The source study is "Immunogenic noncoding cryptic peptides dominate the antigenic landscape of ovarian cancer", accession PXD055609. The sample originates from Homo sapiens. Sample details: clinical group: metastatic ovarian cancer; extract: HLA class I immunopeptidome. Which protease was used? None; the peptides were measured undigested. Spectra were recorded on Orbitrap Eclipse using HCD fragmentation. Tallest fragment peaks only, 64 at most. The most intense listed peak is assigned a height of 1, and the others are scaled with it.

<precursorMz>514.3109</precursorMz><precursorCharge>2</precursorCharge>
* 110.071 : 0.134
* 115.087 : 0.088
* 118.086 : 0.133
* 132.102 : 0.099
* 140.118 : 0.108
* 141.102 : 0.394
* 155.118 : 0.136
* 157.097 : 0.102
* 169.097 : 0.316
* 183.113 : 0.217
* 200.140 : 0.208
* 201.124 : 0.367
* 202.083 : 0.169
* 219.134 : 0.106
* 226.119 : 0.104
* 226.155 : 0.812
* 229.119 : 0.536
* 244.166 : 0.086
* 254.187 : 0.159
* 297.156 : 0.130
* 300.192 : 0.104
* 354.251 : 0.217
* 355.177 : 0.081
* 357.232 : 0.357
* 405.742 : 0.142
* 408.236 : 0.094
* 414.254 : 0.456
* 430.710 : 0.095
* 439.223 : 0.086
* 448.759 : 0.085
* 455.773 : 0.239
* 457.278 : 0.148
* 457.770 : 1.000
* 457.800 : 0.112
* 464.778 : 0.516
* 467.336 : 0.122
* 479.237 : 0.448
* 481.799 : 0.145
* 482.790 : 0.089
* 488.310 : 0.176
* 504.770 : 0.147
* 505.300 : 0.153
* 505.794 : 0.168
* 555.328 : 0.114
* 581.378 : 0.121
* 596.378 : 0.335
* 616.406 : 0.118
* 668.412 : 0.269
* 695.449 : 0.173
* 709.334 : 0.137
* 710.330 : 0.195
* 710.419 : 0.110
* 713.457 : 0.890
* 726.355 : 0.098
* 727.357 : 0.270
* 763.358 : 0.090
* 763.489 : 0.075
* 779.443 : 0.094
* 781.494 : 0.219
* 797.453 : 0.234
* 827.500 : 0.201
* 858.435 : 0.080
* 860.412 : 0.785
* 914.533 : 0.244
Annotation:
ion	m/z
y1	118.086
b2-H2O	183.113
b2	201.124
int SN	202.083
int PK	226.155
y2-H2O	229.119
b3-H2O	297.156
y5-NH3(2+)	300.192
int PKK	354.251
y6(2+)	357.232
y7-NH3(2+)	405.742
y7(2+)	414.254
b8(2+)	455.773
y8(2+)	457.770
int PKKI	467.336
y4	488.310
prec-NH3(2+)	505.794
int PKKIE	596.378
y5	616.406
b6	668.412
y6-H2O	695.449
y6	713.457
b7-H2O	763.489
b7	781.494
y7	827.500
y8	914.533
Putative peptide: ISNPKKIEV (0.99)
Modifications: none
Organism: Homo sapiens
Neutral mass: 1026.607 Da